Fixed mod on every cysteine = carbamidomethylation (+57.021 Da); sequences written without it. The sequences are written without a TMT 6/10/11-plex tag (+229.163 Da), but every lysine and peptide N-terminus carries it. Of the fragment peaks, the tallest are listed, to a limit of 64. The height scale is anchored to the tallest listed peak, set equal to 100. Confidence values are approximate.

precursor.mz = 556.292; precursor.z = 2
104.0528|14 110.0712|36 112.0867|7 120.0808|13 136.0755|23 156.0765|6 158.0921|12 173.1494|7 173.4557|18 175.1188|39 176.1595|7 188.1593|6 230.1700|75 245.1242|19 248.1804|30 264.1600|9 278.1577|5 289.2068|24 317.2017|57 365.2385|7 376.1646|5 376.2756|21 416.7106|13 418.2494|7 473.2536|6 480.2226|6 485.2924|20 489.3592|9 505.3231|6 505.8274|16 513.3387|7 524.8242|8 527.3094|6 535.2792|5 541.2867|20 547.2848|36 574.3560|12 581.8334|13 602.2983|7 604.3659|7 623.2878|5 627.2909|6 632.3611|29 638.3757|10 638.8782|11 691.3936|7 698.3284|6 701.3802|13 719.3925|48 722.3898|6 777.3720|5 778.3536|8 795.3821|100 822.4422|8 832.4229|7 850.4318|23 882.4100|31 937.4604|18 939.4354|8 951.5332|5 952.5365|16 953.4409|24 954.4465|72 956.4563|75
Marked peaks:
* 175.1188 = y1
* 480.2226 = y4
* 627.2909 = y5
* 698.3284 = y6
* 795.3821 = y7
* 317.2017 = b1
* 485.2924 = b3
* 632.3611 = b4
* 719.3925 = b5
* 850.4318 = b6
* 937.4604 = b7
* 158.0921 = y1-NH3
* 245.1242 = y2-NH3
* 376.1646 = y3-NH3
* 777.3720 = y7-H2O
* 778.3536 = y7-NH3
* 701.3802 = b5-H2O
* 832.4229 = b6-H2O
* 289.2068 = a1
* 604.3659 = a4
* 691.3936 = a5
* 822.4422 = a6
* 547.2848 = prec-H2O^2
* 104.0528 = imm. M
* 112.0867 = imm. R-NH3
* 120.0808 = imm. F
* 230.1700 = intact tag
Leading candidate: SPAFSMSR, 99%
Elemental formula: C45[13C]4H79N12[15N]O14S
Explained intensity: 52%
Backbone bonds with an ion: 7 of 7
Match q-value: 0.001
Species: Homo sapiens
Precursor neutral mass: 1110.569 Da
Residues the ladder does not order: none

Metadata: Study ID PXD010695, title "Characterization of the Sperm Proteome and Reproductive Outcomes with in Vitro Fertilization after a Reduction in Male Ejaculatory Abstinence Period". The sample was obtained from Homo sapiens. Experimental condition: material: sperm from semen; clinical group: normal. Enzyme used for proteolysis: trypsin. The instrument was Orbitrap Fusion, and the fragmentation method was HCD.